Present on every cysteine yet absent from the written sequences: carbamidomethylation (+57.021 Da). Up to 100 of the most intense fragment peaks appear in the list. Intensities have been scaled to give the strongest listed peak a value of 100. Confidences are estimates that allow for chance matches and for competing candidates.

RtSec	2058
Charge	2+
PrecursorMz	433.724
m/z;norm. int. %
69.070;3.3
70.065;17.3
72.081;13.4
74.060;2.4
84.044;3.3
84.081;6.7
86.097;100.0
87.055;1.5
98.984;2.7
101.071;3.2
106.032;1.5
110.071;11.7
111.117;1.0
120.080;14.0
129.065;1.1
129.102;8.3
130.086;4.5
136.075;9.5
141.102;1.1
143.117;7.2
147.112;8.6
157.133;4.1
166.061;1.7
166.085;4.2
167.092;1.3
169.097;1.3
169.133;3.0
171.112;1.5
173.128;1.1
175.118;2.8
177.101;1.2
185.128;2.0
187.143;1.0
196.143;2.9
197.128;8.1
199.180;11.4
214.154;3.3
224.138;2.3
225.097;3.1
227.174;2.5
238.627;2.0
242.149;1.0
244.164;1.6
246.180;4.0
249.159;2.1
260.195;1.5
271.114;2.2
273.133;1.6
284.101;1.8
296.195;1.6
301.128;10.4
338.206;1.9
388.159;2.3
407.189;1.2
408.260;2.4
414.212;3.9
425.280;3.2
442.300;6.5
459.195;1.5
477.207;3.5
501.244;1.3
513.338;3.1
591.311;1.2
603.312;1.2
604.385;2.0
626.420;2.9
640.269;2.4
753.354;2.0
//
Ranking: {"ILYHSSF": "40%", "another sequence or form": "60%"}
Measured neutral mass: 865.433 Da
Peak identities: y1+ (166.09) | y4+ (477.21) | y5+ (640.27) | y6+ (753.35) | b2+ (227.17) | y4-H2O+ (459.20) | a2+ (199.18) | HS internal (225.10) | YH-CO internal (273.13) | YH internal (301.13) | YHS internal (388.16) | LYH internal (414.21) | LYHS internal (501.24) | imm. L/I (86.10) | imm. H (110.07) | imm. F (120.08) | imm. Y (136.08)

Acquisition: Recorded for this sample: material: liver. Digestion enzyme: trypsin. MS2 fragmentation method: HCD.